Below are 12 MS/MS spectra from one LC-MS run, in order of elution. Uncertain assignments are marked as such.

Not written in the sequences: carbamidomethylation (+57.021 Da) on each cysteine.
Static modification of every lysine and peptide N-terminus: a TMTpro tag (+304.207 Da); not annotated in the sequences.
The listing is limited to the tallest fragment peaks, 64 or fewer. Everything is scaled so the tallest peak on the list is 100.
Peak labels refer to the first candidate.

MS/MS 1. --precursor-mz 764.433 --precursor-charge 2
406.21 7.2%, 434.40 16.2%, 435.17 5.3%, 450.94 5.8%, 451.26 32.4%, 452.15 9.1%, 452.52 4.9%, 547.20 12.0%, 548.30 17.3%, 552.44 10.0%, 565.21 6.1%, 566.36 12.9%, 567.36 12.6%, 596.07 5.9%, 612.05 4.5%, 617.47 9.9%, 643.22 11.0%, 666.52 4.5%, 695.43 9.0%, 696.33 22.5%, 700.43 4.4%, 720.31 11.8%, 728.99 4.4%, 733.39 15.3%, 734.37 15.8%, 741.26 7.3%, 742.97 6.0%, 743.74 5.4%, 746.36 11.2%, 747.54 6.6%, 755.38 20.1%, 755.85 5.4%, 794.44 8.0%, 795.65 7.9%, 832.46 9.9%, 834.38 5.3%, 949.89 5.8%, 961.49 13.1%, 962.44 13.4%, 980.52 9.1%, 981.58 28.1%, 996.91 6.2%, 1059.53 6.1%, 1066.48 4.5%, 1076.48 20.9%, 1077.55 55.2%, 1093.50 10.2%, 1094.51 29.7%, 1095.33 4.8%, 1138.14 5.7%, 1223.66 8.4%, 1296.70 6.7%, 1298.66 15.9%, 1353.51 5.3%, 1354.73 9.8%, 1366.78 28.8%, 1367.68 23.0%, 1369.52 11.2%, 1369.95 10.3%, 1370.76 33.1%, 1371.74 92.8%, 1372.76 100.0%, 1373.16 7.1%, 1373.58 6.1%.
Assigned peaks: 451.26 y1 +K, 566.36 y2 +D, 695.43 y3 +E, 794.44 y4 +V, 980.52 y6 +GE, 1093.50 y7 +L, 733.39 b4, 832.46 b5 +V, 961.49 b6 +E, 1076.48 b7 +D, 548.30 y2-H2O, 962.44 y6-H2O, 1059.53 b7-NH3, 406.21 a1, 547.20 b2 or y7++, 452.15 y1 isotope
Putative peptide: ELGEVEDK via the M+1 peak 99%
Modified residues: only the fixed ones | Observed mass: 1526.851 Da (M+1 peak) | Order not shown by the fragments: G3-E4

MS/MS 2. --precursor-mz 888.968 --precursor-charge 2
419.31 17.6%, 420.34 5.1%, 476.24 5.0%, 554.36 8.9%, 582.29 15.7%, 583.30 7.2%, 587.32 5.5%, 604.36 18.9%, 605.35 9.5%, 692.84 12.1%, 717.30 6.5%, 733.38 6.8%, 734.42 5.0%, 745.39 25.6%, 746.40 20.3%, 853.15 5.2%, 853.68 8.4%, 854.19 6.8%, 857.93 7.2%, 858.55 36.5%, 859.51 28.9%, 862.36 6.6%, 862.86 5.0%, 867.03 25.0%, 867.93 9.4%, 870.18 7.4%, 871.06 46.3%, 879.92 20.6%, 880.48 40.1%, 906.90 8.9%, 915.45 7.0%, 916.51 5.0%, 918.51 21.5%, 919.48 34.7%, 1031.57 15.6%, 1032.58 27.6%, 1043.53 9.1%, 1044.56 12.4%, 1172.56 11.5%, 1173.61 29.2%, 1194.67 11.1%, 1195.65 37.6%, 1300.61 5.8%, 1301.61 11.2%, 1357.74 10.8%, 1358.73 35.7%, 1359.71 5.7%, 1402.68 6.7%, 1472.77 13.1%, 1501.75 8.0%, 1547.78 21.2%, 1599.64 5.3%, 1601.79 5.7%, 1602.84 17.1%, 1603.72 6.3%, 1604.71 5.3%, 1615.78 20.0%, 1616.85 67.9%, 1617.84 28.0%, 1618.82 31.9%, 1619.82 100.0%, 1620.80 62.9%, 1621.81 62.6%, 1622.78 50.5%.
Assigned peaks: 476.24 y4, 604.36 y5 +Q, 733.38 y6 +E, 918.51 y8 +GQ, 1031.57 y9 +L, 1194.67 y10 +Y, 1357.74 y11 +Y, 419.31 b1 +N, 582.29 b2 +Y, 745.39 b3 +Y, 858.55 b4 +L, 915.45 b5 +G, 1043.53 b6 +Q, 1172.56 b7 +E, 1300.61 b8 +Q, 1601.79 b11 +TVT, 587.32 y5-NH3, 554.36 a2, 717.30 a3, 1472.77 a10, 420.34 b1 isotope, 583.30 b2 isotope, 605.35 y5 isotope, 916.51 b5 isotope
Putative peptide: NYYLGQEQTVTR via the M+1 peak 60%; or NYYLGQ[+0.9840]EQTVTR 25%; or NYYLGQEQ[+0.9840]TVTR 15%
Observed mass: 1775.921 Da (M+1 peak)

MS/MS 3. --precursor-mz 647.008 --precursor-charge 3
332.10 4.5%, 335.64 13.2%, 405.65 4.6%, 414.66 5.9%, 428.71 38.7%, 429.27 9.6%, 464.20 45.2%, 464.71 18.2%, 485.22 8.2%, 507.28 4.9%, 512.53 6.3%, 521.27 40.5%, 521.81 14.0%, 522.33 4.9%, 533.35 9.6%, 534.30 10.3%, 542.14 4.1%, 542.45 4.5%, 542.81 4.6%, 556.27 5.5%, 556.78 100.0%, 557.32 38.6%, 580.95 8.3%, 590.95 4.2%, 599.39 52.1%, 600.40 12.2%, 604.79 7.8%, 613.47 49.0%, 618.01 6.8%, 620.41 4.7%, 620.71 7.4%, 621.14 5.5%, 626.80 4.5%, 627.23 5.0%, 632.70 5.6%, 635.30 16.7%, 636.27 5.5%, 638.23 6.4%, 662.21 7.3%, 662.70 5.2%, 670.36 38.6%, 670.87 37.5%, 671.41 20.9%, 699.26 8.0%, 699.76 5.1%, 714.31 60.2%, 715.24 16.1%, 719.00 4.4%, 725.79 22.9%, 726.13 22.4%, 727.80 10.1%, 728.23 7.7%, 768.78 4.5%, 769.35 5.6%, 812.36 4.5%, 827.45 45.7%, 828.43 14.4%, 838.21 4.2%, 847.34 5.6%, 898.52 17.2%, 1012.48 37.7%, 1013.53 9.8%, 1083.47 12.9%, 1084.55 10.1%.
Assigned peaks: 485.22 y5, 599.39 y7 +GG, 714.31 y8 +N[+0.9840], 827.45 y9 +L, 898.52 y10 +A, 1012.48 y11 +N, 1083.47 y12 +A, 635.30 y13++ +W, 533.35 b2 +VE, 670.36 b3 +H, 335.64 b3++, 428.71 b4++ +W, 464.20 b5++ +A, 521.27 b6++ +N, 556.78 b7++ +A, 613.47 b8++ +L, 670.87 b9++ +N[+0.9840], 699.26 b10++ +G, 727.80 b11++ +G, 847.34 b14++ +PAA, 600.40 y7 isotope, 715.24 y8 isotope, 828.43 y9 isotope, 1013.53 y11 isotope, 1084.55 y12 isotope
Putative peptide: VEHWANALN[+0.9840]GGPAAAR 99%
Modified residues: deamidation on N9 | Observed mass: 1938.002 Da | Order not shown by the fragments: V1-E2, P12-A14, A15-R16

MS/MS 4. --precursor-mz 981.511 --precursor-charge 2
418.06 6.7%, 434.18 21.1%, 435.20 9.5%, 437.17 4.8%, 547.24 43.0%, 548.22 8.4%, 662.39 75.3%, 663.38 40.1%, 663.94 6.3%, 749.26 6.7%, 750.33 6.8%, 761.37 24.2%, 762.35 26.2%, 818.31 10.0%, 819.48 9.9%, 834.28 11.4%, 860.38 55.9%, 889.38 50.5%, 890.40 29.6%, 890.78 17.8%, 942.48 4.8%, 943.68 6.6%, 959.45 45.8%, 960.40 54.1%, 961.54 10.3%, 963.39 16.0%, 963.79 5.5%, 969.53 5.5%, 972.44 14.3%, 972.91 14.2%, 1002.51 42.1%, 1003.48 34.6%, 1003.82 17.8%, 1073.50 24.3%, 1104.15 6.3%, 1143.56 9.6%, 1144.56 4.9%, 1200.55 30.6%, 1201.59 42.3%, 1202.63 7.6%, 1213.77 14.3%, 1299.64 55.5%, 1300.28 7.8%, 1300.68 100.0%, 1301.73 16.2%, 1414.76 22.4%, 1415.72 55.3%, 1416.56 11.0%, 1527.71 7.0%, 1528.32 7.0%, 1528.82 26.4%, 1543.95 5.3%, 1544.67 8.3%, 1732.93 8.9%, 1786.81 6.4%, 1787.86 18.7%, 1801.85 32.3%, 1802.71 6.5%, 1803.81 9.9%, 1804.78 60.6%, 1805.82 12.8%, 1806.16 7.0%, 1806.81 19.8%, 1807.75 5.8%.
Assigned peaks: 750.33 y6, 960.40 y8 +PI, 1073.50 y9 +L, 1201.59 y11 +GA, 1300.68 y12 +V, 1415.72 y13 +D, 1528.82 y14 +L, 434.18 b1 +E, 547.24 b2 +L, 662.39 b3 +D, 761.37 b4 +V, 818.31 b5 +G, 889.38 b6 +A, 1002.51 b7 +L, 1299.64 b10 +PIS, 1414.76 b11 +D, 1543.95 b12 +E, 1787.86 b14 +N[+0.9840]E, 942.48 y8-H2O, 972.44 parent-H2O++, 890.40 b6 isotope, 961.54 y8 isotope, 1202.63 y11 isotope, 1301.73 y12 isotope, 1416.56 y13 isotope
Putative peptide: ELDVGALPISDEN[+0.9840]ER 90%
Modified residues: deamidation on N13 | Observed mass: 1961.007 Da | Order not shown by the fragments: P8-I9, N13-E14

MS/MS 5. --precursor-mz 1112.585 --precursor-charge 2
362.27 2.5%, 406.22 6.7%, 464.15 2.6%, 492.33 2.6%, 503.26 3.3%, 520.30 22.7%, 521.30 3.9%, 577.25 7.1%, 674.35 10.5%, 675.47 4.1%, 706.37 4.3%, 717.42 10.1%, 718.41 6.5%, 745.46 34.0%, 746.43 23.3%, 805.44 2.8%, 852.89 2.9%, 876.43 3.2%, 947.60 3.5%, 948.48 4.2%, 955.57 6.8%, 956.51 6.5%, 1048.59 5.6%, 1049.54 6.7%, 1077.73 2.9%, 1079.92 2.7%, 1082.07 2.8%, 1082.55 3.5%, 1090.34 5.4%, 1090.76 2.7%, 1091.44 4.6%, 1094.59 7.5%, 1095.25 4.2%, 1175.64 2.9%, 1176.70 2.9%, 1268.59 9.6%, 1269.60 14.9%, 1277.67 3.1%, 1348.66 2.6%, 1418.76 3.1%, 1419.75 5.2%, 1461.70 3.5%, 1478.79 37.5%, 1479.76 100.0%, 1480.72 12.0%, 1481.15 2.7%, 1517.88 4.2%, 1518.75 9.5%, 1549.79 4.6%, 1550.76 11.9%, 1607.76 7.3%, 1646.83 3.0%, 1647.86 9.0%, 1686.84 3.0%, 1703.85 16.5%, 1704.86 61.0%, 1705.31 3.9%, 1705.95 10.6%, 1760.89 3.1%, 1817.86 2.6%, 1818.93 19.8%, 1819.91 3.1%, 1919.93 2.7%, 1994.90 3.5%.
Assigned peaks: 464.15 y4, 577.25 y5 +L, 706.37 y6 +E, 805.44 y7 +V, 876.43 y8 +A, 947.60 y9 +A, 1048.59 y10 +T, 1268.59 y12 +GY, 1478.79 y14 +PL, 1549.79 y15 +A, 1703.85 y17 +PG, 1817.86 y18 +N, 406.22 b1 +T, 520.30 b2 +N, 674.35 b4 +PG, 745.46 b5 +A, 955.57 b7 +PL, 1175.64 b9 +GY, 1418.76 b12 +TAA, 1517.88 b13 +V, 1646.83 b14 +E, 1461.70 y14-NH3, 1686.84 y17-NH3, 503.26 b2-NH3, 492.33 a2, 717.42 a5, 1818.93 a16, 521.30 b2 isotope, 675.47 b4 isotope
Putative peptide: TNPGAPLGYTAAVELSSDR via the M+1 peak 65%; or TN[+0.9840]PGAPLGYTAAVELSSDR 35%
Observed mass: 2223.155 Da (M+1 peak)

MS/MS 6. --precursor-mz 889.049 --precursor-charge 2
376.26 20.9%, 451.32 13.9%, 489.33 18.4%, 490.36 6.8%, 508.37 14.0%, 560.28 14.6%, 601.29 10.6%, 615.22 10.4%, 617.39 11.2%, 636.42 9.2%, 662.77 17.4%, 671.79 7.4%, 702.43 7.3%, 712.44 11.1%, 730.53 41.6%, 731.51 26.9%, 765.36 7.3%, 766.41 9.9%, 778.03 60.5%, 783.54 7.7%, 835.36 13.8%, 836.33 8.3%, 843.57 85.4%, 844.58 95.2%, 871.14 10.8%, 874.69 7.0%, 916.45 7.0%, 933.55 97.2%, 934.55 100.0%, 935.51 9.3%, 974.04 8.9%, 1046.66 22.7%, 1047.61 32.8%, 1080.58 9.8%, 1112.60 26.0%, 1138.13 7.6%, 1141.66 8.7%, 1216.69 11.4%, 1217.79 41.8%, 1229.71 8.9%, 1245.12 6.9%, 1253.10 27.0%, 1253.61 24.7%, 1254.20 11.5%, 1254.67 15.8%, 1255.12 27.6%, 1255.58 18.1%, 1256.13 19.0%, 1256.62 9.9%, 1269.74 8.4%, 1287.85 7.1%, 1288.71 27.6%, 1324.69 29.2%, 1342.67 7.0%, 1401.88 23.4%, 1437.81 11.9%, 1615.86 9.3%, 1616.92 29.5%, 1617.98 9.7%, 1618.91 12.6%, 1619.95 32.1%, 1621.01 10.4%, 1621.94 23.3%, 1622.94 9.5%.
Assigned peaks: 451.32 y1 +K, 508.37 y2 +G, 636.42 y3 +Q, 765.36 y4 +E, 933.55 y6 +PA, 1046.66 y7 +L, 1216.69 y9 +GL, 1287.85 y10 +A, 376.26 b1 +A, 489.33 b2 +I, 560.28 b3 +A, 617.39 b4 +G, 730.53 b5 +L, 843.57 b6 +L, 916.45 y6-NH3, 1141.66 y8-H2O, 1269.74 y10-H2O, 712.44 b5-H2O, 702.43 a5
Putative peptide: AIAGLLPAEQGK via the M+1 peak 99%
Modified residues: only the fixed ones | Observed mass: 1776.083 Da (M+1 peak) | Order not shown by the fragments: P7-A8

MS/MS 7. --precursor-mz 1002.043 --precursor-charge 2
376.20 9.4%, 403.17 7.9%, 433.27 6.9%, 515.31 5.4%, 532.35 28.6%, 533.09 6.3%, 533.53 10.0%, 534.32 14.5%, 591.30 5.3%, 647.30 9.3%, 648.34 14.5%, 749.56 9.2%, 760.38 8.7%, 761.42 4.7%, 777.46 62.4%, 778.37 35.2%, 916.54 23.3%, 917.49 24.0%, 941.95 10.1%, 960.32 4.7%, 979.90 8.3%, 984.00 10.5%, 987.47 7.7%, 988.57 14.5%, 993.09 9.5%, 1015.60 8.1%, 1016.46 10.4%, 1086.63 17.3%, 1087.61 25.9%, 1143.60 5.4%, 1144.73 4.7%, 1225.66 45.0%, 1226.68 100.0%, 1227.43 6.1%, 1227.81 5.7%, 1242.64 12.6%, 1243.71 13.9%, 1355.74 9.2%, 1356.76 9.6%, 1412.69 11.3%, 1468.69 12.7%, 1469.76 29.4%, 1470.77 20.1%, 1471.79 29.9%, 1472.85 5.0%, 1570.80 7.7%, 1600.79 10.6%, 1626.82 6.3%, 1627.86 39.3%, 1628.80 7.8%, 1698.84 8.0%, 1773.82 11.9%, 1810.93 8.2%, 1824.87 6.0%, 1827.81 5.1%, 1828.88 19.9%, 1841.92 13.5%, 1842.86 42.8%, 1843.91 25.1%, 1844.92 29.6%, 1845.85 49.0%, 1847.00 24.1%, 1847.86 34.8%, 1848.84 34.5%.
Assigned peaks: 403.17 y3 +VER, 532.35 y4 +E, 647.30 y5 +D, 760.38 y6 +I, 916.54 y8 +GV, 1015.60 y9 +V, 1225.66 y11 +PL, 1468.69 y14 +GGE, 1626.82 y16 +GT, 376.20 b1 +A, 433.27 b2 +G, 534.32 b3 +T, 591.30 b4 +G, 648.34 b5 +G, 777.46 b6 +E, 987.47 b8 +PL, 1086.63 b9 +V, 1143.60 b10 +G, 1242.64 b11 +V, 1355.74 b12 +I, 1698.84 b15 +DEV, 515.31 y4-NH3, 761.42 y6 isotope, 778.37 b6 isotope, 1144.73 b10 isotope, 1356.76 b12 isotope
Putative peptide: AGTGGEPLVGVIDEVER via the M+1 peak 99%
Modified residues: only the fixed ones | Observed mass: 2002.071 Da (M+1 peak) | Order not shown by the fragments: P7-L8, E16-R17

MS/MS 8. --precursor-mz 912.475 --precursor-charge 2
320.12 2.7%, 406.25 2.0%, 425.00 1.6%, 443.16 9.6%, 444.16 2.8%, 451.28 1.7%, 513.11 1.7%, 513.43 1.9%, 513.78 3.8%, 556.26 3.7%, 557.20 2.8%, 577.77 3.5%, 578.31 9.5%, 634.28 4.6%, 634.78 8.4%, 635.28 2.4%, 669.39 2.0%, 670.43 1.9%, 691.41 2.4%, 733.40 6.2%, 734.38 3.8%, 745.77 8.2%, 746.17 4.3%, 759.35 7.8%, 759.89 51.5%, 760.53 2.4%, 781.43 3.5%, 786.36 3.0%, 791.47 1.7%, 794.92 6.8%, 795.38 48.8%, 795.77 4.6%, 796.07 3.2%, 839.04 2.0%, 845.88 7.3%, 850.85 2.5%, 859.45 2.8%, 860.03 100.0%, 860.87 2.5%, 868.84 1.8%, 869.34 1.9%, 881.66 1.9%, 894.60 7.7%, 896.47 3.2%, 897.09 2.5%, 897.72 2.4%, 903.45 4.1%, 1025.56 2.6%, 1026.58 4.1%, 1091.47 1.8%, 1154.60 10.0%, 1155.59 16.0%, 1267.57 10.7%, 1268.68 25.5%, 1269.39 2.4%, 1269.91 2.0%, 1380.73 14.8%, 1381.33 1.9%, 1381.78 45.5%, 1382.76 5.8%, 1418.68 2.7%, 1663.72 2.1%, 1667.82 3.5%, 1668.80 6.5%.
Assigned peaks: 443.16 y4, 556.26 y5 +L, 669.39 y6 +I, 406.25 b1 +T, 634.28 b3 +VE, 733.40 b4 +V, 896.47 b5 +Y, 1025.56 b6 +E, 1154.60 b7 +E, 1267.57 b8 +I, 1380.73 b9 +L, 759.89 b10++ +H, 795.38 b11++ +A, 859.45 b12++ +E, 444.16 y4 isotope, 734.38 b4 isotope
Putative peptide: TVEVYEEILHAES via the M+1 peak 90%
Modified residues: only the fixed ones | Observed mass: 1822.935 Da (M+1 peak) | Order not shown by the fragments: V2-E3

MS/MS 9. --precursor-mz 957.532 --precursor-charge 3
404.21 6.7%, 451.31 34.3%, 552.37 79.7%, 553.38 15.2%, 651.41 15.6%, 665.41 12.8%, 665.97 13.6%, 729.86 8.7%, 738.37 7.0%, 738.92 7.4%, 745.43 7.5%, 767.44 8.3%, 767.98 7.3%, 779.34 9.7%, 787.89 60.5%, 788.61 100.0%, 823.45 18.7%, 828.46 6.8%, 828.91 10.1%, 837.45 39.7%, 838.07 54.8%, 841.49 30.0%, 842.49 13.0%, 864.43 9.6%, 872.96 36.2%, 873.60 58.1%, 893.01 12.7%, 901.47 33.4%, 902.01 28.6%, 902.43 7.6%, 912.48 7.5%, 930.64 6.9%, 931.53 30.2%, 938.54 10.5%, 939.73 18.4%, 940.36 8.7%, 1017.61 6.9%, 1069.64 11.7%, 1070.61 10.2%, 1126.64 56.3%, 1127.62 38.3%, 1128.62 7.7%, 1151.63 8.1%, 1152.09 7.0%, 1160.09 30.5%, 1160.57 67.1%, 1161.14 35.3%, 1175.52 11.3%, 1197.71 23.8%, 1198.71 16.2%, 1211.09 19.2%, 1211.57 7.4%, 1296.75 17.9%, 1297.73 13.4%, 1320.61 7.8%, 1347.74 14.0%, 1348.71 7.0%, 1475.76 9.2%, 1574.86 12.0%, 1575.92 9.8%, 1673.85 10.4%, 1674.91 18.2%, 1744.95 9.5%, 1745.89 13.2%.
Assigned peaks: 451.31 y1 +K, 552.37 y2 +T, 651.41 y3 +V, 841.49 y4 +W[+3.9949], 1069.64 y6 +ID, 1126.64 y7 +G, 1197.71 y8 +A, 1296.75 y9 +V, 404.21 b1 +V, 745.43 b4 +LNN, 930.64 b6 +QG, 1017.61 b7 +S, 1175.52 b9 +GT, 1347.74 b11 +TA, 1475.76 b12 +Q, 738.37 b12++, 1574.86 b13 +V, 787.89 b13++, 1673.85 b14 +V, 837.45 b14++, 1744.95 b15 +A, 872.96 b15++, 901.47 b16++ +G, 1160.57 b20++, 1211.09 b21++ +T, 823.45 y4-H2O, 938.54 y5-H2O, 912.48 b6-H2O, 665.41 b11-H2O++, 828.46 b14-H2O++, 729.86 b12-H2O++ or b12-NH3++, 864.43 b15-H2O++ or b15-NH3++, 553.38 y2 isotope, 842.49 y4 isotope, 1127.62 y7 isotope, 1198.71 y8 isotope, 1297.73 y9 isotope, 1348.71 b11 isotope, 1575.92 b13 isotope
Putative peptide: VLNNQGSGTTAQVVAGIDW[+3.9949]VTK 90%
Modified residues: oxidation to kynurenine on W19 | Observed mass: 2869.574 Da | Order not shown by the fragments: L2-N4, Q5-G6, G8-T9, T10-A11, I17-D18

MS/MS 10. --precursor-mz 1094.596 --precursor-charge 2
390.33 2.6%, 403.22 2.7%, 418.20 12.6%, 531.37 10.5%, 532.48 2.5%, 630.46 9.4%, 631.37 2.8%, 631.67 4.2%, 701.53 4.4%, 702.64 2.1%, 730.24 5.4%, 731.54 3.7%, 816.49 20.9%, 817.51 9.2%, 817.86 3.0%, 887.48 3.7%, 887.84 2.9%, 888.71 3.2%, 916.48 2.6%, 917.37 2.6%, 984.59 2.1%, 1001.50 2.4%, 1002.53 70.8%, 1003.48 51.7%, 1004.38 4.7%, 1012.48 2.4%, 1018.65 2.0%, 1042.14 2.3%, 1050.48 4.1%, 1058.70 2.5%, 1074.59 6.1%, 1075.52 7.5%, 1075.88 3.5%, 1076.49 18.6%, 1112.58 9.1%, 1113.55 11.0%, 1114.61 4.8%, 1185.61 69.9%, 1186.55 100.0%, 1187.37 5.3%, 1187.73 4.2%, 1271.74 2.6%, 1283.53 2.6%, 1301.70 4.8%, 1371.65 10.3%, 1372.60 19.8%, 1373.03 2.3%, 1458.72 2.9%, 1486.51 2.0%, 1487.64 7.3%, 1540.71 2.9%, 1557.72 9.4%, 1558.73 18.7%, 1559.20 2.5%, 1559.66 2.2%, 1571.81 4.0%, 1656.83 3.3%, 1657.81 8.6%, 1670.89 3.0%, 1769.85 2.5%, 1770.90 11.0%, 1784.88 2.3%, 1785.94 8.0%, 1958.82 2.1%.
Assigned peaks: 403.22 y3 +LDR, 916.48 y8, 1185.61 y11 +PAT, 1371.65 y13 +AD, 1557.72 y15 +AD, 1656.83 y16 +V, 1769.85 y17 +L, 418.20 b1 +L, 531.37 b2 +L, 630.46 b3 +V, 701.53 b4 +A, 816.49 b5 +D, 887.48 b6 +A, 1002.53 b7 +D, 1271.74 b10 +PAT, 1784.88 b15, 1283.53 y12-NH3, 1540.71 y15-NH3, 984.59 b7-H2O, 390.33 a1, 532.48 b2 isotope, 631.37 b3 isotope, 702.64 b4 isotope, 817.51 b5 isotope, 1003.48 b7 isotope
Putative peptide: LLVADADPATGELVDLDR via the M+1 peak 99%
Modified residues: only the fixed ones | Observed mass: 2187.177 Da (M+1 peak) | Order not shown by the fragments: P8-T10, G11-D15, L16-R18

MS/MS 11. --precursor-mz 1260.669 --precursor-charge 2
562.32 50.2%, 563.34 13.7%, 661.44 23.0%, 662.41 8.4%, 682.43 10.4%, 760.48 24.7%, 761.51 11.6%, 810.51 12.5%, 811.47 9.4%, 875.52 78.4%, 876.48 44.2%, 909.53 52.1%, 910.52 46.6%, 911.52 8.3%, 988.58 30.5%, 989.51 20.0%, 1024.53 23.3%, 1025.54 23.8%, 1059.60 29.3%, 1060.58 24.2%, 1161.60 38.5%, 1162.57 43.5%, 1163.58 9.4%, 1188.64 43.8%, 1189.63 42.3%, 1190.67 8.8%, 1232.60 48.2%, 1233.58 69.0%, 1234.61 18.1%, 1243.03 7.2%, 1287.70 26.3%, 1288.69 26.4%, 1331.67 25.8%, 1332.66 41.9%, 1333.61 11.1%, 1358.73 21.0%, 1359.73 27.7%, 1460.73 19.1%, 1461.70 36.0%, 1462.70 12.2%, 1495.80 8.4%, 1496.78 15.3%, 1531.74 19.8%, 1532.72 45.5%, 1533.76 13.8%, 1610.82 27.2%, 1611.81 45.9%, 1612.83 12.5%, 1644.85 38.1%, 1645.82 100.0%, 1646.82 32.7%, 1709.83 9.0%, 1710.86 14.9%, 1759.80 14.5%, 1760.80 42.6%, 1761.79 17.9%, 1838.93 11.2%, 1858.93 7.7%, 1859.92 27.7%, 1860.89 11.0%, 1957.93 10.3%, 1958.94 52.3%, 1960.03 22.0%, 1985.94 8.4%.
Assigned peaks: 682.43 y5, 810.51 y6 +Q, 909.53 y7 +V, 1024.53 y8 +D, 1161.60 y9 +H, 1232.60 y10 +A, 1331.67 y11 +V, 1460.73 y12 +E, 1531.74 y13 +A, 1644.85 y14 +L, 1759.80 y15 +D, 1858.93 y16 +V, 1957.93 y17 +V, 562.32 b3 +AAD, 661.44 b4 +V, 760.48 b5 +V, 875.52 b6 +D, 988.58 b7 +L, 1059.60 b8 +A, 1188.64 b9 +E, 1287.70 b10 +V, 1358.73 b11 +A, 1495.80 b12 +H, 1610.82 b13 +D, 1709.83 b14 +V, 563.34 b3 isotope, 662.41 b4 isotope, 761.51 b5 isotope, 876.48 b6 isotope, 989.51 b7 isotope, 1060.58 b8 isotope, 1288.69 b10 isotope
Putative peptide: AADVVDLAEVAHDVQFVNFR via the M+1 peak 99%
Modified residues: only the fixed ones | Observed mass: 2519.323 Da (M+1 peak) | Order not shown by the fragments: A1-D3, F16-R20

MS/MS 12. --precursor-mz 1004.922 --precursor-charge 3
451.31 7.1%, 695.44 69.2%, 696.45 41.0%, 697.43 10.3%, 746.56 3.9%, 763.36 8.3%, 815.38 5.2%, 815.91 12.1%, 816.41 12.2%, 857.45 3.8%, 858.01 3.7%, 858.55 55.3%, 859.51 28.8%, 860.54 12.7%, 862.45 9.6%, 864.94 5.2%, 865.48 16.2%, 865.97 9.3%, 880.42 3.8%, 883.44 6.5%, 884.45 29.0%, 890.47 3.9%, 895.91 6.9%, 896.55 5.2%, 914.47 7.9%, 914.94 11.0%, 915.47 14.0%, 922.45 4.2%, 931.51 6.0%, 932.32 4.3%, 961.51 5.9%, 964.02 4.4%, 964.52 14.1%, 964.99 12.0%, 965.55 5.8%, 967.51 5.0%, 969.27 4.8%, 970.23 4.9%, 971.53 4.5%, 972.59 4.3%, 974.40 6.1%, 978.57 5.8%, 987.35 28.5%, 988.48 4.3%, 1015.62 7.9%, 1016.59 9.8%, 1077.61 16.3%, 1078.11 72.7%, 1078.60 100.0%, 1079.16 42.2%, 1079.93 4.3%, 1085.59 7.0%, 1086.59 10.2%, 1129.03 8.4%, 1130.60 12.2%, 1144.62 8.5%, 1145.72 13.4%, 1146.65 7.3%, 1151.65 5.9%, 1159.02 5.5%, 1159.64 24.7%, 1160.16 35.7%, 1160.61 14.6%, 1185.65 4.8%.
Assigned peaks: 451.31 y1 +K, 695.44 y3 +PF, 858.55 y4 +Y, 971.53 y5 +L, 1086.59 y6 +N[+0.9840], 1185.65 y7 +V, 1077.61 y16++, 746.56 b4, 1015.62 b7 +LGV, 1144.62 b8 +E, 815.91 b12++, 865.48 b13++ +V, 914.94 b14++ +V, 964.52 b15++ +V, 1078.60 b17++ +N[+0.9840]L, 1159.64 b18++ +Y, 696.45 y3 isotope
Putative peptide: QLAELGVEPFQLVVVN[+0.9840]LYPFK 40%; or QLAELGVEPFQLVVVNLYPFK via the M+1 peak 35%; or QLAELGVEPFQ[+0.9840]LVVVNLYPFK 10%
Observed mass: 3011.744 Da

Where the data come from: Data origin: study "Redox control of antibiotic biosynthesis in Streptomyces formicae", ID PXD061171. Sample organism: Streptomyces formicae. The sample: material: whole-cell biomass; medium: SFM agar; time: 5 days growth. Proteins were digested with trypsin. The peptide ions were fragmented by CID; the mass spectrometer was Orbitrap Eclipse. Fragment masses are of low resolution, good to about 0.5 m/z.